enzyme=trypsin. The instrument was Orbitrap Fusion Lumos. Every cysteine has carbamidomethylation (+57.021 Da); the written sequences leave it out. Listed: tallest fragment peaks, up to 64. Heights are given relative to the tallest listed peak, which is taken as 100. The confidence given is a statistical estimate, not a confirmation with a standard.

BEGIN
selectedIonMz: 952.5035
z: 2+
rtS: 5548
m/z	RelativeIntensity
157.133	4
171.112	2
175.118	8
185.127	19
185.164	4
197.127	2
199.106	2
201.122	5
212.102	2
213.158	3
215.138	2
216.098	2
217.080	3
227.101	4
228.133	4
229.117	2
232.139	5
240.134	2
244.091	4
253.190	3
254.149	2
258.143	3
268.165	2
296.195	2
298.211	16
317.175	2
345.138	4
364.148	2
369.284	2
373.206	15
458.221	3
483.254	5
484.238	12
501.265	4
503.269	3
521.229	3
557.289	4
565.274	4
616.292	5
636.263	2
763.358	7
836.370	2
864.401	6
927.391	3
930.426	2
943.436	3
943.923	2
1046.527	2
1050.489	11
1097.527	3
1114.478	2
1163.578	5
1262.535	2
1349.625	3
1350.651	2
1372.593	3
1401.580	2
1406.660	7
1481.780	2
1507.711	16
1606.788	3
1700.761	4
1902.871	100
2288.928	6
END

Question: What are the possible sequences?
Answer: LALVTGGEIVSTFDQPEK, almost certain

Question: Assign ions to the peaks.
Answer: 185.127 (b2), 298.211 (b3), 1507.711 (y14), 373.206 (y3), 484.238 (y4-NH3), 1406.660 (y13), 763.358 (y6), 864.401 (y7), 483.254 (y4-H2O), 1163.578 (y10), 616.292 (y5), 157.133 (a2), 345.138 (internal TGGE), 244.091 (internal GGE), 501.265 (y4), 1606.788 (y15), 258.143 (y2-H2O), 216.098 (internal TGG), 364.148 (internal TFD)

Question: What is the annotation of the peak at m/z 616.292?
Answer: The peak at m/z 616.292 comes from y5, that is, the last 5 residues (DQPEK), charge 1+.